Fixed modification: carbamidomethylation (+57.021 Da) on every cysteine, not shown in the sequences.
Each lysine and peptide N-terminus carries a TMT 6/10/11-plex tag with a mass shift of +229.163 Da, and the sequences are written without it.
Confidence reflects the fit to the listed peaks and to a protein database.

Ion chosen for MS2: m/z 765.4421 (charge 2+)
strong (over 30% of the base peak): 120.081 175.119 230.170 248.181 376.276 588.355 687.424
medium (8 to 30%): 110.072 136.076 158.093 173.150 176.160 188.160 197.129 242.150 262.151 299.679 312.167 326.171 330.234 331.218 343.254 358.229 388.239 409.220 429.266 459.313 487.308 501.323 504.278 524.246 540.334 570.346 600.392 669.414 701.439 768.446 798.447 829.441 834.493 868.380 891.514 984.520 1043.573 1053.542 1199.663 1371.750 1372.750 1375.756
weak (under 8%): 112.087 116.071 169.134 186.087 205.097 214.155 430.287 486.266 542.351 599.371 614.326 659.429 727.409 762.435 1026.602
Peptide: TGVLTPVELESR - 99%
Mods: only the fixed ones
Calculated monoisotopic mass: 1528.8664 Da
Precursor mass error: +2.1 ppm
Matched intensity: 36%
Order not fixed by the main ion series: P6-E8, L9-E10
Peaks accounted for: imm R-NH3 (112.09); y1-NH3 (158.09); y1 (175.12); intact tag (230.17); y2 (262.15); int. PVE (326.17); b1 (331.22); b2 (388.24); a3 (459.31); y4-H2O (486.27); b3 (487.31); y4 (504.28); b4 (600.39); b5 (701.44); y7 (829.44); b8 (1026.60); y9 (1043.57); y11 (1199.66)

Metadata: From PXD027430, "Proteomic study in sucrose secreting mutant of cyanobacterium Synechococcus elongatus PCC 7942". Sample: Synechococcus elongatus PCC 7942 = FACHB-805. Sample details: strain: PCC 7942. Cleavage enzyme: trypsin. The measurements were made on Q Exactive HF.